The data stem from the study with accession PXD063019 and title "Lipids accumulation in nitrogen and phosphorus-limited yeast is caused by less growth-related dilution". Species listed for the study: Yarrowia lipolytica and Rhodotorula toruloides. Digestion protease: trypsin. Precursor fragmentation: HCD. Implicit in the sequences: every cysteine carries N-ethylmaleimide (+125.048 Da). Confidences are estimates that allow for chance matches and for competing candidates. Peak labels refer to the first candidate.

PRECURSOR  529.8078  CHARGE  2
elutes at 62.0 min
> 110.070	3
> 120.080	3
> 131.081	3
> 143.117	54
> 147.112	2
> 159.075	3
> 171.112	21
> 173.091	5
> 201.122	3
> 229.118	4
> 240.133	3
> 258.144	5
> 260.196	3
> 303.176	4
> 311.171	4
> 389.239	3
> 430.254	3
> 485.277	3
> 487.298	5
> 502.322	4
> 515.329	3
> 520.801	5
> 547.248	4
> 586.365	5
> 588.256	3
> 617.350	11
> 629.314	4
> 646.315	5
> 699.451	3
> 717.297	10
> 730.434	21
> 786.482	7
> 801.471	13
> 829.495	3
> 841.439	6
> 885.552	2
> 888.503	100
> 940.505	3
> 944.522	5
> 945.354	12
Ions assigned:
* 147.112 = y1 +K
* 260.196 = y2 +L
* 389.239 = y3 +E
* 502.322 = y4 +L
* 617.350 = y5 +D
* 730.434 = y6 +L
* 801.471 = y7 +A
* 888.503 = y8 +S
* 171.112 = b2 +AV
* 258.144 = b3 +S
* 240.133 = b3-H2O
* 311.171 = b4-H2O
* 143.117 = a2
* 520.801 = prec-H2O²⁺
* 131.081 = int SA-CO
* 159.075 = int SA
* 201.122 = int LD-CO
* 229.118 = int LD
Peptide: AVSALDLELK
Reliability: 99%
Formula: C47H83N11O16
Precursor error: -0.8 ppm
Intensity explained: 73%
Bond coverage: 8 of 9
Observed mass: 1057.601 Da
Peptide ends: one end was not made by the enzyme
Residues the ladder does not order: A1-V2